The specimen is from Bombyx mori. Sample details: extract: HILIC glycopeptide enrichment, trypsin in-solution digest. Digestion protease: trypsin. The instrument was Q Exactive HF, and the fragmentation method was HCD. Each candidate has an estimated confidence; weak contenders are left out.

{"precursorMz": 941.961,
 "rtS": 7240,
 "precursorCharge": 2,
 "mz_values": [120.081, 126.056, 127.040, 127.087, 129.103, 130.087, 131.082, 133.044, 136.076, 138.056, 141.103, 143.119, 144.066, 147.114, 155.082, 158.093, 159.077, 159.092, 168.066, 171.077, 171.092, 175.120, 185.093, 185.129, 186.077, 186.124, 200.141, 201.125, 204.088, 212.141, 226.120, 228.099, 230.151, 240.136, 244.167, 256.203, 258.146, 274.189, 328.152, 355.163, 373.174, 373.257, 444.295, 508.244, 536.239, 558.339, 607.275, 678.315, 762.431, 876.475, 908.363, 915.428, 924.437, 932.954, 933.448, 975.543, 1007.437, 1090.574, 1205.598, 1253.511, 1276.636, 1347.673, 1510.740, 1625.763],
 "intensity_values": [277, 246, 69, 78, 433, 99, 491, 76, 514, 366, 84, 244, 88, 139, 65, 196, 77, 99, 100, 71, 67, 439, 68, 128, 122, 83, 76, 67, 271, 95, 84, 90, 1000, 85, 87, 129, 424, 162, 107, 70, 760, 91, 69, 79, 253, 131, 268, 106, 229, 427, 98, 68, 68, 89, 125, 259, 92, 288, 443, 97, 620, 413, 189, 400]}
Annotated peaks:
a2: 230.151
b3: 373.174
y12: 1276.636
imm(Y): 136.076
a1: 131.082
y11: 1205.598
y1: 175.120
y8: 876.475
b2: 258.146
y13: 1347.673
y15: 1625.763
y10: 1090.574
imm(F): 120.081
b5: 607.275
y9: 975.543
b4: 536.239
y7: 762.431
y1-NH3: 158.093
y14: 1510.740
y2: 274.189
y5: 558.339
precursor-NH3++: 933.448
b6: 678.315
b8: 908.363
b9: 1007.437
y3: 373.257
precursor-H2O++: 932.954
b2-H2O: 240.136
a4: 508.244
b1: 159.077
b3-H2O: 355.163
y4: 444.295
Suggested sequence: [+57.0215]-TVDYAADDVNGFNAVVR
Probability correct: 75%
Measured neutral mass: 1881.907 Da